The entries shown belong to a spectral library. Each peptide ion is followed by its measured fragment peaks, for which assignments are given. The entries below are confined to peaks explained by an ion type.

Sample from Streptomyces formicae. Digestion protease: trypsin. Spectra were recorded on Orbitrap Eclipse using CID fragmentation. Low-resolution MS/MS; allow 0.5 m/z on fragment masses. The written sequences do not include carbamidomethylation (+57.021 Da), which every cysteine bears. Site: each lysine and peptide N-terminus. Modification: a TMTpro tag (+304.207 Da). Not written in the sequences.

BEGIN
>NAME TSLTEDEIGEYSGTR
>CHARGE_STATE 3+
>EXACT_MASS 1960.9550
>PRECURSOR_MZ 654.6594
276.21/5 = y2
333.17/34 = y3
402.15/9 = y4-18
420.23/28 = y4
421.13/6 = y4 isotope
441.71/10 = y8(2+)
541.25/81 = b7(2+)
583.24/28 = y5
597.30/92 = b8(2+)
619.30/9 = y11-18(2+)
625.79/22 = b9(2+)
690.30/26 = b10(2+)
712.34/18 = y6
713.27/10 = y6 isotope
769.31/100 = y7
772.22/55 = b11(2+)
778.87/5 = y14(2+)
815.71/75 = b12(2+)
836.43/17 = b5
837.29/8 = b5 isotope
882.44/8 = y8
1080.51/34 = b7
END
Confidence: confident

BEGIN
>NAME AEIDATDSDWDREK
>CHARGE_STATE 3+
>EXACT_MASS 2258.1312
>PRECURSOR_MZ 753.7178
368.70/32 = y3(2+)
376.22/6 = b1
505.14/18 = b2
506.12/4 = b2 isotope
519.27/76 = y5(2+)
580.33/9 = y2
618.33/15 = b3
620.35/100 = y7(2+)
677.70/12 = y8(2+)
695.78/4 = b10-18(2+)
733.33/65 = b4
734.15/10 = b4 isotope
764.35/28 = y10(2+)
804.50/9 = b5
834.48/5 = y4-17
840.24/5 = b12(2+)
877.85/17 = y12(2+)
904.81/6 = b13(2+)
942.44/11 = y13(2+)
1020.49/63 = b7
1021.45/27 = b7 isotope
1222.53/45 = b9
1223.60/16 = b9 isotope
1239.54/20 = y7
1240.49/3 = y7 isotope
1523.63/17 = b11
1524.67/8 = b11 isotope
END
Confidence: confident

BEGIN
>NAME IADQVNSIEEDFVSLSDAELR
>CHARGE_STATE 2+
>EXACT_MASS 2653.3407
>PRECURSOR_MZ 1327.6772
390.29/7 = a1
418.29/22 = b1
488.30/51 = y4
489.27/26 = b2
490.32/6 = b2 isotope
603.40/10 = y5
604.34/85 = b3
605.36/30 = b3 isotope
690.37/28 = y6
691.38/10 = y6 isotope
732.42/36 = b4
733.33/14 = b4 isotope
803.48/22 = y7 or a5
831.47/48 = b5
832.47/21 = b5 isotope
873.52/5 = y8-17
890.44/75 = y8
891.43/55 = y8 isotope
945.53/29 = b6
946.58/22 = b6 isotope
989.48/21 = y9
1014.55/8 = b7-18
1032.52/24 = b7
1117.62/7 = a8
1118.62/9 = y10-18
1127.61/33 = b8-18
1136.60/100 = y10
1145.60/34 = b8
1146.59/24 = b8 isotope
1251.62/28 = y11
1257.70/4 = b9-17
1274.69/35 = b9
1363.67/7 = y12-17
1380.61/33 = y12
1403.73/22 = b10
1491.69/7 = y13-18
1492.69/11 = y13-17
1501.68/10 = b11-17
1502.68/6 = b11-17 isotope
1509.72/53 = y13
1518.72/73 = b11
1519.73/84 = b11 isotope
1622.78/15 = y14
1665.76/20 = b12
1692.81/8 = y15-17
1709.95/13 = y15
1747.79/6 = b13-17
1748.88/5 = b13-17 isotope
1764.89/40 = b13
1806.77/12 = y16-17
1807.82/10 = y16-17 isotope
1823.84/35 = y16
1834.94/9 = b14-17
1835.77/7 = b14-17 isotope
1851.84/7 = b14
1922.97/12 = y17
1946.93/9 = b15-18
1947.99/28 = b15-17
END
Confidence: confident

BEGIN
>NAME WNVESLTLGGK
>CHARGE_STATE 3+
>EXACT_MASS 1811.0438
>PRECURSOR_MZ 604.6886
339.71/2 = y4(2+)
390.30/3 = y5(2+)
451.24/19 = y1
451.74/2 = b5-18(2+)
460.82/3 = b5(2+)
508.33/55 = y2
509.24/7 = y2 isotope
517.22/6 = b6(2+)
548.26/6 = y3-17
558.80/59 = b7-18(2+)
565.32/100 = y3
566.38/17 = y3 isotope
567.77/29 = b7(2+)
615.31/64 = b8-18(2+)
624.28/8 = b8(2+)
652.86/73 = b9(2+)
678.40/8 = y4
681.38/16 = b10(2+)
779.38/2 = y5
833.40/8 = b4
920.56/4 = b5
921.51/2 = b5 isotope
1033.44/3 = b6
1116.53/7 = b7-18
END
Confidence: confident